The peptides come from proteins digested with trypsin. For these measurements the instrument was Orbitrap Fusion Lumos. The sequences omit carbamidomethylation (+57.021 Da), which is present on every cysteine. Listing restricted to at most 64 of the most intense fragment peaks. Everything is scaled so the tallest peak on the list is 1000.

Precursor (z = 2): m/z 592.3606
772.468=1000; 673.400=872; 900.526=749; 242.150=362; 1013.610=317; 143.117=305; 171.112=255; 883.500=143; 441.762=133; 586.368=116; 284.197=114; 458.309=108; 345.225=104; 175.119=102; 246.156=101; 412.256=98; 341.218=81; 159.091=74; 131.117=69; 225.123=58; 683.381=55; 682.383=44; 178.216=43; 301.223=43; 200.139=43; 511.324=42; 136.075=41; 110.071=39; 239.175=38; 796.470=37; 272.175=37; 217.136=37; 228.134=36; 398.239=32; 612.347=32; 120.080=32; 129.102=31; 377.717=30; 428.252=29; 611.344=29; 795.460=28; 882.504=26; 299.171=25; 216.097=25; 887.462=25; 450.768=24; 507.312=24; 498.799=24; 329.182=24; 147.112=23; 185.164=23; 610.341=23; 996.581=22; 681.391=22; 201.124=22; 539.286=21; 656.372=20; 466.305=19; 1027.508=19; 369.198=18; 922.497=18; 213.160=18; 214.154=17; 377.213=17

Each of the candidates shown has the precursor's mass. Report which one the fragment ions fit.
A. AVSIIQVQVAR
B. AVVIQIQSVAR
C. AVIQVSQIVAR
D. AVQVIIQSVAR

C fits best. Tally of matched b and y ions: 6 for A, 8 for B, 15 for C and 10 for D.

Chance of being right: 0.99
What each peak is:
m/z 175.119: y1
m/z 246.156: y2
m/z 345.225: y3
m/z 458.309: y4
m/z 586.368: y5
m/z 673.400: y6
m/z 772.468: y7
m/z 900.526: y8
m/z 450.768: y8++
m/z 1013.610: y9
m/z 507.312: y9++
m/z 171.112: b2
m/z 284.197: b3
m/z 412.256: b4
m/z 511.324: b5
m/z 656.372: y6-NH3
m/z 883.500: y8-NH3
m/z 441.762: y8-H2O++
m/z 996.581: y9-NH3
m/z 498.799: y9-NH3++
m/z 143.117: a2
m/z 185.164: int VI-CO
m/z 200.139: int QV-CO
m/z 213.160: int VI
m/z 214.154: int IQ-CO
m/z 216.097: int SQ
m/z 228.134: int QV
m/z 242.150: int IQ
m/z 329.182: int SQI
m/z 341.218: int VIQ
m/z 428.252: int IQVS